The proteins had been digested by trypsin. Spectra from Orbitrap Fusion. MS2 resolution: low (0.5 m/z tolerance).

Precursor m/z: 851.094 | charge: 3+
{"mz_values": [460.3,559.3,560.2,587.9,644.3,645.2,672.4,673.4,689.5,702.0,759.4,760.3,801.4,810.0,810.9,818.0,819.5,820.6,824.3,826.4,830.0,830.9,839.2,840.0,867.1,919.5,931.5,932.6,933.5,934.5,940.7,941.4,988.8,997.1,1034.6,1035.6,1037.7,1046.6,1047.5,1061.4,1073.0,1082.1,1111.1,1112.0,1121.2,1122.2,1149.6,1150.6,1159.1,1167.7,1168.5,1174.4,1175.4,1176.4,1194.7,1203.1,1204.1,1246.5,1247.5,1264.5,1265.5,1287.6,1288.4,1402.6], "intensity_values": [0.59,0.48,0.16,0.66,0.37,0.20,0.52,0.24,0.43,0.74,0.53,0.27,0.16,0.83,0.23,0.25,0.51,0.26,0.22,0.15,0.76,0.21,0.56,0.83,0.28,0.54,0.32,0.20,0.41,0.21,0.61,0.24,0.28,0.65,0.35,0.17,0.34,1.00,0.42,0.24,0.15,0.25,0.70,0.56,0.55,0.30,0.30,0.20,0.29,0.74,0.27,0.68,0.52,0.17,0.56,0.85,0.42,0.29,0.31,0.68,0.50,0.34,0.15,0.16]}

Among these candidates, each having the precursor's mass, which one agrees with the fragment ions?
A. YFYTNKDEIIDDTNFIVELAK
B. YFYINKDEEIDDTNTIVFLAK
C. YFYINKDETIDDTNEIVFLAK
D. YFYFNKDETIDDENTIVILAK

Answer: A
Looking at matched b and y ions, we get 30 for A, 8 for B, 22 for C and 6 for D.

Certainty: 0.99
Assigned peaks: {"b17(2+)": 1046.6, "b20(2+)": 1203.1, "b13(2+)": 810.0, "b19(2+)": 1167.7, "b11(2+)": 702.0, "b18(2+)": 1111.1, "y11": 1264.5, "b9": 1174.4, "b9(2+)": 587.9, "b16(2+)": 997.1, "b15(2+)": 940.7, "y4": 460.3, "y20(2+)": 1194.7, "y19(2+)": 1121.2, "b12(2+)": 759.4, "y6": 672.4, "b9 iso1": 1175.4, "y7": 819.5, "y11 iso1": 1265.5, "y5": 559.3, "y12(2+)": 689.5, "y8": 933.5, "b10(2+)": 644.3, "y9": 1034.6, "b10": 1287.6, "y10": 1149.6, "b14(2+)": 867.1, "y7 iso1": 820.6, "y6 iso1": 673.4, "b8": 1061.4, "y8 iso1": 934.5, "y10 iso1": 1150.6, "y9 iso1": 1035.6, "y5 iso1": 560.2, "b11": 1402.6, "b10 iso1": 1288.4}